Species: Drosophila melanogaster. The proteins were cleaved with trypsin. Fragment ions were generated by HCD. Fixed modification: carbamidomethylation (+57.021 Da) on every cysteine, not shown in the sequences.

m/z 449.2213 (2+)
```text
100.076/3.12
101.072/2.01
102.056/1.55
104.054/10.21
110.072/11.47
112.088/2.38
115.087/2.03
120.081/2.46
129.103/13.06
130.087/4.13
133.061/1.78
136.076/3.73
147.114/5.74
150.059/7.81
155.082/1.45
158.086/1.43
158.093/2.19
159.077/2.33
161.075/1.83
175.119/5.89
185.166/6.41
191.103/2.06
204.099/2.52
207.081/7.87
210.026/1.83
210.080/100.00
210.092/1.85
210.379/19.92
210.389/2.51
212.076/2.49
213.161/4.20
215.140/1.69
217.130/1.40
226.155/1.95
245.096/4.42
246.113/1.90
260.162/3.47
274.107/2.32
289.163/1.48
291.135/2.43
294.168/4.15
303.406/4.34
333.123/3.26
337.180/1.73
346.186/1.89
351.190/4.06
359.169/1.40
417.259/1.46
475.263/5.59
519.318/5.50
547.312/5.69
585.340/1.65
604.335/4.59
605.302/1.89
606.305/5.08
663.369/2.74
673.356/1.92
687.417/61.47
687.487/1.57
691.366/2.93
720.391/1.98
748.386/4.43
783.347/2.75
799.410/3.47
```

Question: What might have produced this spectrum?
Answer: RHGPVGSGM
Confidence: 99%

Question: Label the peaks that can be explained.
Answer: 150.059 y_1 | 207.081 y_2 | 294.168 b_2 | 351.190 b_3 | 547.312 b_5 | 604.335 b_6 | 691.366 b_7 | 346.186 b_7²⁺ | 748.386 b_8 | 333.123 y_4-H2O | 673.356 b_7-H2O | 337.180 b_7-H2O²⁺ | 519.318 a_5 | 663.369 a_7 | 720.391 a_8 | 104.054 imm. M | 110.072 imm. H | 112.088 imm. R-NH3

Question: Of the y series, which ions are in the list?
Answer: y1 and y2.

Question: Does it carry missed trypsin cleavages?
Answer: Yes: after R1 (1 in all).

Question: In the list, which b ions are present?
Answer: b2, b3, b5, b6, b7 and b8.

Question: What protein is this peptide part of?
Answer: NADH dehydrogenase [ubiquinone] 1 beta subcomplex subunit 10 (ND-PDSW, Q9VQR2), residues 145 to 153.